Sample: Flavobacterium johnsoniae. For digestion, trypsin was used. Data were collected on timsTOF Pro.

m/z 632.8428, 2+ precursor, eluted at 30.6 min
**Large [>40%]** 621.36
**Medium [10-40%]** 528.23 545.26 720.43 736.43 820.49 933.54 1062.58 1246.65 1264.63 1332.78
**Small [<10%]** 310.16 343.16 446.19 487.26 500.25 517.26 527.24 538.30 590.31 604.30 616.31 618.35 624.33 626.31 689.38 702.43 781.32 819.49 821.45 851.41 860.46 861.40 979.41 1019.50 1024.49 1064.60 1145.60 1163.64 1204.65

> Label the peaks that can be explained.
621.36 [y5], 720.43 [y6 +V], 819.49 [y7 +V], 933.54 [y8 +N], 1062.58 [y9 +E], 1163.64 [y10 +T], 446.19 [b4], 545.26 [b5 +V], 702.43 [y6-H2O], 1145.60 [y10-H2O], 527.24 [b5-H2O], 528.23 [b5-NH3], 626.31 [b6-H2O], 517.26 [a5], 624.33 [prec-NH3(2+)], 343.16 [ENV internal]

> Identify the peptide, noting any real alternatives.
TTENVVPLTYK
Estimated confidence: high